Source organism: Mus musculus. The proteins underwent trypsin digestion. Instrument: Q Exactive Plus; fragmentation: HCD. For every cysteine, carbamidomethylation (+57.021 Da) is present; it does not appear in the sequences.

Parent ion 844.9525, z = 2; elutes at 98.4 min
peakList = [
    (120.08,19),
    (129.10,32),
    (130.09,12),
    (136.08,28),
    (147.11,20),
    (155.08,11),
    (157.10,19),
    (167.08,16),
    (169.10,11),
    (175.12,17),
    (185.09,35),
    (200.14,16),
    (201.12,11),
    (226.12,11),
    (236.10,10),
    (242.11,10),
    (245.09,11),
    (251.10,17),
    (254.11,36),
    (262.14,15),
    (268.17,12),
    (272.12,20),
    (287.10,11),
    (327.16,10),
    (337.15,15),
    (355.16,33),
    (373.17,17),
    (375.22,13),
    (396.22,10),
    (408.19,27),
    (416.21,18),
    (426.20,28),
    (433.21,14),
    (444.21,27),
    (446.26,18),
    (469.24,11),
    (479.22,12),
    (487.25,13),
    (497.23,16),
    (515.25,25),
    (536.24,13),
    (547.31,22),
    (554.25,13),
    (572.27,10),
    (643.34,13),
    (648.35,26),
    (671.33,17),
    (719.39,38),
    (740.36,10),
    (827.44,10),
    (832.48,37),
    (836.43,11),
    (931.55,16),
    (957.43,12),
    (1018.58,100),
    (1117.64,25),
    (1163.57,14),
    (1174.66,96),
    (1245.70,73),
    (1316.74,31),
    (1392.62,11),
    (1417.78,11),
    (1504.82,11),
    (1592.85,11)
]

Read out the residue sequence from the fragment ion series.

The precursor ion at m/z 844.9525 carries charge 2+, so its neutral mass is 1687.890 Da.

y fragments, read from the C-terminus, starting with one water and one proton (19.018):
y1 147.11: +128.09 = K
y2 262.14: +115.03 = D
y3 375.22: +113.08 = L/I
y4 446.26: +71.04 = A
y5 547.31: +101.05 = T
y6 648.35: +101.04 = T
y7 719.39: +71.04 = A
y8 832.48: +113.09 = L/I
y9 931.55: +99.07 = V
y10 1018.58: +87.03 = S
y11 1117.64: +99.06 = V
y12 1174.66: +57.02 = G
y13 1245.70: +71.04 = A
y14 1316.74: +71.04 = A
y15 1417.78: +101.04 = T
y16 1504.82: +87.04 = S
Gap between the last y ion and the whole peptide (MH+): 184.08 = tentatively P + S, order unknown

b ions: N-terminus first, starting mass one proton (1.007):
b2 185.09: +184.08 = tentatively P + S, order unknown
b3 272.12: +87.03 = S
b4 373.17: +101.05 = T
b5 444.21: +71.04 = A
b6 515.25: +71.04 = A
b7 572.27: +57.02 = G
b8 671.33: +99.06 = V

Combined: (184.08 Da)STAAGVSVLATTALDK. These steps give only the mass of each gap. L = Leu or Ile.

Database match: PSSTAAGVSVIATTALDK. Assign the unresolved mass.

PS accounts for the 184.08 gap (calc. 184.085).
Total: 1687.899 Da calculated, 1687.890 Da from the precursor.

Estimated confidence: 99%
Fragment matches:
  147.11 y1
  262.14 y2
  375.22 y3
  446.26 y4
  547.31 y5
  648.35 y6
  719.39 y7
  832.48 y8
  931.55 y9
  1018.58 y10
  1117.64 y11
  1174.66 y12
  1245.70 y13
  1316.74 y14
  1417.78 y15
  1504.82 y16
  185.09 b2
  272.12 b3
  373.17 b4
  444.21 b5
  515.25 b6
  572.27 b7
  671.33 b8
  129.10 y1-H2O
  130.09 y1-NH3
  167.08 b2-H2O
  254.11 b3-H2O
  355.16 b4-H2O
  426.20 b5-H2O
  497.23 b6-H2O
  554.25 b7-H2O
  740.36 b9-H2O
  157.10 a2
  416.21 a5
  487.25 a6
  643.34 a8
  836.43 prec-NH3++